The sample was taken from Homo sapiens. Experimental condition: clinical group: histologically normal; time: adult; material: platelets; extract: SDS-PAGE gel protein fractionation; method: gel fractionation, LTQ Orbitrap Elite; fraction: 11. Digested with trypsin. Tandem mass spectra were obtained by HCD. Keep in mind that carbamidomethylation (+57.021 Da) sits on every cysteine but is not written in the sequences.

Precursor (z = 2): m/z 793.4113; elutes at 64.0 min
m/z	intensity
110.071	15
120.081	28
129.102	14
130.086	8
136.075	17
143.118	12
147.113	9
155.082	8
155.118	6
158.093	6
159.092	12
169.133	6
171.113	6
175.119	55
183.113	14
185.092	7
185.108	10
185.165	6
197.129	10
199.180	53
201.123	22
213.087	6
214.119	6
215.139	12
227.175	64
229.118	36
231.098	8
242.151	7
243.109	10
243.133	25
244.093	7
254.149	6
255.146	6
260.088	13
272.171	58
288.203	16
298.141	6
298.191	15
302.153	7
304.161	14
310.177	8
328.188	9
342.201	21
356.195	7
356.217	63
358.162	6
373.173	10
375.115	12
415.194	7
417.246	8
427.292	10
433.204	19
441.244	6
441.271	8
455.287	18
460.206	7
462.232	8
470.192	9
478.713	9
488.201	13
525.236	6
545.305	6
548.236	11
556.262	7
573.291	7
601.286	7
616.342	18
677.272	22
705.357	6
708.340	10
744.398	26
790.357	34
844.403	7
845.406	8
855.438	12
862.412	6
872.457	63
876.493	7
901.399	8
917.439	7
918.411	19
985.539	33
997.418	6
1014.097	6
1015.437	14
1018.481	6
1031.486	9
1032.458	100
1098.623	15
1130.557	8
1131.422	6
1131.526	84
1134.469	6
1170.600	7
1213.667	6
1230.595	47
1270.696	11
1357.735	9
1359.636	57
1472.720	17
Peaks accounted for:
175.119: y1 +R
304.161: y2 +E
433.204: y3 +E
548.236: y4 +D
677.272: y5 +Q(deam)
790.357: y6 +I
918.411: y7 +Q
1032.458: y8 +N
1131.526: y9 +V
1230.595: y10 +V
1359.636: y11 +E
1472.720: y12 +L
227.175: b2 +IL
356.217: b3 +E
455.287: b4 +V
158.093: y1-17
415.194: y3-18
1015.437: y8-17
199.180: a2
427.292: a4
201.123: int(EV-28)
214.119: int(VN)
215.139: int(LE-28)
229.118: int(EV)
242.151: int(QI)
243.109: int(NQ)
243.133: int(LE)
310.177: int(EVV-18)
328.188: int(EVV)
342.201: int(LEV)
356.195: int(NQI)
358.162: int(IQ(deam)D)
441.244: int(VVNQ)
441.271: int(LEVV)
Possible peptides: {"ILEVVNQIQ(deam)DEER": "highly likely"}
Elemental formula: C67H112N18O26 | Explained intensity: 54% | Backbone bonds with an ion: 12 of 12 | Source protein: Endonuclease domain-containing 1 protein (ENDOD1, O94919) | Residues: 282-294